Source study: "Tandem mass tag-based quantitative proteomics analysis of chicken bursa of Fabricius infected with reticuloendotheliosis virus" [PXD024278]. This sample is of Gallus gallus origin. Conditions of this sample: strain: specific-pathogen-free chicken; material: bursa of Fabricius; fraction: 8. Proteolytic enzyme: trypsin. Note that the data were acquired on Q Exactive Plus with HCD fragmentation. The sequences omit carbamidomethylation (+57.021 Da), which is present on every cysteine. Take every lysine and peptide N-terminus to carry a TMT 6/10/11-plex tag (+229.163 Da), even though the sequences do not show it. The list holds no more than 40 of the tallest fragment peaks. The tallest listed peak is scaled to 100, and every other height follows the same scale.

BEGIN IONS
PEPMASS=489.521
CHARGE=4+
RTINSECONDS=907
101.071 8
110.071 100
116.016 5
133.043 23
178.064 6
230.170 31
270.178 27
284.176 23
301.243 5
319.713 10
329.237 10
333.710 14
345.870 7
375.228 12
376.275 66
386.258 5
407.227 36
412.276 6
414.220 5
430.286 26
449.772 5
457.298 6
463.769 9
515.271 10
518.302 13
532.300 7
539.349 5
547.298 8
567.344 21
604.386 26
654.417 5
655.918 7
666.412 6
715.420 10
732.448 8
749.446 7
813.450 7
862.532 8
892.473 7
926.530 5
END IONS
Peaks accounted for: y1 (376.275), y3 (604.386), y4 (732.448), y5 (892.473), y6²⁺ (515.271), b1 (329.237), b2 (430.286), b3 (567.344), b3²⁺ (284.176), b4 (666.412), b4²⁺ (333.710), b5 (813.450), b5²⁺ (407.227), b6 (926.530), b6²⁺ (463.769), b7²⁺ (532.300), y4-NH3 (715.420), b2-H2O (412.276), b5-CH4SO (749.446), b6-CH4SO (862.532), a1 (301.243), a3 (539.349), Q immonium (101.071), H immonium (110.071), C(cam) immonium (133.043), intact tag (230.170)
Candidate sequences:
  VTHVM[Oxidation]IHCQDLK: confident, 99%
Formula: C79[13C]8H145N21[15N]2O23S2
Calculated mass: 1954.0534 Da
Explained intensity: 80%
Backbone bonds with an ion: 10 of 11
Source protein: Tyrosine-protein phosphatase non-receptor type 11 (PTPN11, Q90687)
Protein positions: 167-178
Taxon: Gallus gallus
Neutral mass: 1954.055 Da